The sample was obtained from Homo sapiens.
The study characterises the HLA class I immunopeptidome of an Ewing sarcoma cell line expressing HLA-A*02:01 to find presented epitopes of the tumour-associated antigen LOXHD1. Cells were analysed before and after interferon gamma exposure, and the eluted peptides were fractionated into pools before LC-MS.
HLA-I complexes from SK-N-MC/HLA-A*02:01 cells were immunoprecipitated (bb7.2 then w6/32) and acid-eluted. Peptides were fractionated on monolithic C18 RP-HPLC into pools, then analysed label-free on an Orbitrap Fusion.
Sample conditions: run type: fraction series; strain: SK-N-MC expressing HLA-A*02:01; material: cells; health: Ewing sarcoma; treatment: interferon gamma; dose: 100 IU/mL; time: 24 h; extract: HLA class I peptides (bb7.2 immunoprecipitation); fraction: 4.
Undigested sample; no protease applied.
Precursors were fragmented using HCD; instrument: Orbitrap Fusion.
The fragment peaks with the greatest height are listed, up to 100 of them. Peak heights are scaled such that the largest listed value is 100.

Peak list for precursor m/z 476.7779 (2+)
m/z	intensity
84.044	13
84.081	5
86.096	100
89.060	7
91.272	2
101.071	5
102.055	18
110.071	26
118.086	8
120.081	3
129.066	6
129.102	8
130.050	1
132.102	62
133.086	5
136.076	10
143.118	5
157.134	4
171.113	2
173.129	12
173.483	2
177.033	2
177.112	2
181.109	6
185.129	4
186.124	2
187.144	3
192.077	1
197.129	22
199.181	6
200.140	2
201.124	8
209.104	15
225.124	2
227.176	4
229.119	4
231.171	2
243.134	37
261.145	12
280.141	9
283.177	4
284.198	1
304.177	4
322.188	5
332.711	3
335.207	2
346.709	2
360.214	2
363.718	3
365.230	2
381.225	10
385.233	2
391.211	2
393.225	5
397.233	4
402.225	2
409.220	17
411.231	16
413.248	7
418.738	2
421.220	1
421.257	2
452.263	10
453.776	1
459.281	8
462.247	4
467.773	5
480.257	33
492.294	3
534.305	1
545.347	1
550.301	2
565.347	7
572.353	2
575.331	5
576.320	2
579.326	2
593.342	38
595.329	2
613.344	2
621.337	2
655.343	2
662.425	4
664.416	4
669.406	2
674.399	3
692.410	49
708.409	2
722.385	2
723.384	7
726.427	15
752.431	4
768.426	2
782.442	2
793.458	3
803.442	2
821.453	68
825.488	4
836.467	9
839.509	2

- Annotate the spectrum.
  132.10: y1 +I
261.15: y2 +E
360.21: y3 +V
752.43: y7
201.12: b2 +SL
409.22: b4 +AH
480.26: b5 +A
593.34: b6 +L
692.41: b7 +V
346.71: b7^2
821.45: b8 +E
411.23: b8^2
243.13: y2-H2O
391.21: b4-H2O
462.25: b5-H2O
575.33: b6-H2O
674.40: b7-H2O
803.44: b8-H2O
402.23: b8-H2O^2
173.13: a2
381.23: a4
452.26: a5
565.35: a6
664.42: a7
793.46: a8
467.77: p-H2O^2
157.13: internal LA-CO
181.11: internal AH-CO
185.13: internal LA
209.10: internal AH
229.12: internal VE
280.14: internal AHA
284.20: internal ALV
322.19: internal LAH
393.23: internal LAHA
421.26: internal HALV
84.04: immonium E-H2O
86.10: immonium L/I
102.06: immonium E
110.07: immonium H

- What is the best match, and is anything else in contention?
  SLAHALVEI
Match confidence: confident

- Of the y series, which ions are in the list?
  y1, y2, y3 and y7.

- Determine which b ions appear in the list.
  b2, b4, b5, b6, b7 and b8.